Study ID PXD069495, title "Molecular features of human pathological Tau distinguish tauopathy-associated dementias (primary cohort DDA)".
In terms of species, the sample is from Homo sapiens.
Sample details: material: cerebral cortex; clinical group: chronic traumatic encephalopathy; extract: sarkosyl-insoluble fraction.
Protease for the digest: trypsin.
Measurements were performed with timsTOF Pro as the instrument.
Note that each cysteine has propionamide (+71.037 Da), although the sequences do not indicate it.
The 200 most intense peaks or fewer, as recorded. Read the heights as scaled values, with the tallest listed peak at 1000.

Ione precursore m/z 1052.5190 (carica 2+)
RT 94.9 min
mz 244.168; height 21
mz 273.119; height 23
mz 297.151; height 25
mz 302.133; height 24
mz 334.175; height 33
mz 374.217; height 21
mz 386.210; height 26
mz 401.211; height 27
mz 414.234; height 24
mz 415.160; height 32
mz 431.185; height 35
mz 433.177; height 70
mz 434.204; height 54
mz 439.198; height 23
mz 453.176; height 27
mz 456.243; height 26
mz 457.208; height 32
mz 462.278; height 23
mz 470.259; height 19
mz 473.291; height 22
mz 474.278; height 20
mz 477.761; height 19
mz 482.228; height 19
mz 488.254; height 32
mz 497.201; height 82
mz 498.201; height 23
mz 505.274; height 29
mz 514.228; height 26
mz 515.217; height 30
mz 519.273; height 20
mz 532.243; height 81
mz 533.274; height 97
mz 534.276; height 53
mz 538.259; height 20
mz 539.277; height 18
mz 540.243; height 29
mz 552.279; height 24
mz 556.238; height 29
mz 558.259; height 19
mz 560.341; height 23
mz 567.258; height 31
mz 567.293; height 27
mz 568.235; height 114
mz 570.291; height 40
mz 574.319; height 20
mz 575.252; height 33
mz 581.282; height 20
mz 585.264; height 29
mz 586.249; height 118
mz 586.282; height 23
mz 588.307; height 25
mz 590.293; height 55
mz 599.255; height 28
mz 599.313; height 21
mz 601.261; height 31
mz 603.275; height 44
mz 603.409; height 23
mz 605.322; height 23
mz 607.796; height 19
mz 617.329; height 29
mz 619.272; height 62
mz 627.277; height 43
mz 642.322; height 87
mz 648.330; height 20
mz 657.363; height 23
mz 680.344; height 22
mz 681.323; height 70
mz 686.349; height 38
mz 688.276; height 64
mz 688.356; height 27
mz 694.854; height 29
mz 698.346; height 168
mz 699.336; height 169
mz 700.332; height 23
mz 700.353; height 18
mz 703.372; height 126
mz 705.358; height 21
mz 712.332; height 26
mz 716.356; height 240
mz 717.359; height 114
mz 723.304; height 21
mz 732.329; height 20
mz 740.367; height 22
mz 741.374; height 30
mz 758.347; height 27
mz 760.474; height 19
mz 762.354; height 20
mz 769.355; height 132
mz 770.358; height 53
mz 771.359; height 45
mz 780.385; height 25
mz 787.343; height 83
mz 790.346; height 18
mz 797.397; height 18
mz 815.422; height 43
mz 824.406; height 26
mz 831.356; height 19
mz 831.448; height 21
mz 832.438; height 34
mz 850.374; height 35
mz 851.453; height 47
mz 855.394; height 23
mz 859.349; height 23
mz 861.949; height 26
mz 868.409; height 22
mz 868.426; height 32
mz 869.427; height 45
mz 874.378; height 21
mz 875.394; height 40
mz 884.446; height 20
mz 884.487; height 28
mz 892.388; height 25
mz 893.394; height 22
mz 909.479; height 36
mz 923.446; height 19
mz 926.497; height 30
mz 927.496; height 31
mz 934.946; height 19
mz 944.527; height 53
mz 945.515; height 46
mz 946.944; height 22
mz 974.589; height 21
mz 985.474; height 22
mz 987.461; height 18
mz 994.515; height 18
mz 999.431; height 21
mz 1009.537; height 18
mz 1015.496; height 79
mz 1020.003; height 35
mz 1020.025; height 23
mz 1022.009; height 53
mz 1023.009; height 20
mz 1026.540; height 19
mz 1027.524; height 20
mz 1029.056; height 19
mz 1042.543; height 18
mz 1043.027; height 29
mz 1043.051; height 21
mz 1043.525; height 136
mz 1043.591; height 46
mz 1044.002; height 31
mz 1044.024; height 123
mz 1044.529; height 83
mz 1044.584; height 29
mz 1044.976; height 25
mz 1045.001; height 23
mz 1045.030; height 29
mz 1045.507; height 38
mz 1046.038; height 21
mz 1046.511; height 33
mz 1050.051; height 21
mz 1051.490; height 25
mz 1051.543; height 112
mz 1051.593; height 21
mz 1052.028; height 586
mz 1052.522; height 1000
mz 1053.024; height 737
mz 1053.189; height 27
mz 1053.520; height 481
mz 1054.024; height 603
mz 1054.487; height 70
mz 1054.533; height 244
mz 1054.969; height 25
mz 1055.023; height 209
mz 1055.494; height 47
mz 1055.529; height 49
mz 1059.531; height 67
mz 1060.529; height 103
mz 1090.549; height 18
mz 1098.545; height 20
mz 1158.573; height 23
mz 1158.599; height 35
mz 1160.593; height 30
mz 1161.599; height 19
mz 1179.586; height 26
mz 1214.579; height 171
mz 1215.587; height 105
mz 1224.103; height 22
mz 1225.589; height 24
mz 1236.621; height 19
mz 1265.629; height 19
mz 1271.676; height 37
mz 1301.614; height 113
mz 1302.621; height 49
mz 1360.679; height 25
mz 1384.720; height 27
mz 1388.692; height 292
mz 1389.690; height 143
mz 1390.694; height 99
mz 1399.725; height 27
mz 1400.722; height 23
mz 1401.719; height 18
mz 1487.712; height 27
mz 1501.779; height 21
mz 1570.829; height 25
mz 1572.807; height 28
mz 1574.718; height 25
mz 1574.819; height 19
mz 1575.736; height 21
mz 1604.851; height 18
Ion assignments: 599.255 y4, 712.332 y5, 769.355 y6, 868.426 y7, 1015.496 y8, 1388.692 y11, 694.854 y11++, 1501.779 y12, 1572.807 y13, 273.119 b3, 431.185 b5, 532.243 b6, 603.275 b7, 716.356 b8, 926.497 b10, 1236.621 b12, 686.349 y11-NH3++, 514.228 b6-H2O, 515.217 b6-NH3, 585.264 b7-H2O, 586.249 b7-NH3, 698.346 b8-H2O, 699.336 b8-NH3, 909.479 b10-NH3, 1043.525 precursor-H2O++, 1044.002 precursor-NH3++, 1052.522 precursor++, 334.175 int. GLY, 717.359 b8 iso1, 770.358 y6 iso1, 771.359 y6 iso2, 927.496 b10 iso1, 1044.024 precursor-H2O++ iso1, 1044.529 precursor-H2O++ iso2, 1053.024 precursor++ iso1, 1053.520 precursor++ iso2, 1054.024 precursor++ iso3, 1389.690 y11 iso1, 1390.694 y11 iso2
First choice: QSGGTTALPLYFVGLYCDK [99%]
Molecular formula: C96H146N22O29S; Monoisotopic mass: 2103.0347 Da; Precursor mass error: -5.3 ppm; Matched intensity: 46%; Protein match: Large ribosomal subunit protein mL44 (MRPL44, Q9H9J2); Organism: Homo sapiens; Precursor neutral mass: 2103.023 Da; Order not shown by the fragments: Q1-G3, G4-T5, P9-L10, Y16-K19
Looks chimeric with: DSVMVSWSPPVASFDYYR, charge 2, m/z 1053.49; its peaks: 302.133 b3, 433.177 b4, 850.374 y6, 892.388 b8, 1214.579 y10, 1301.614 y11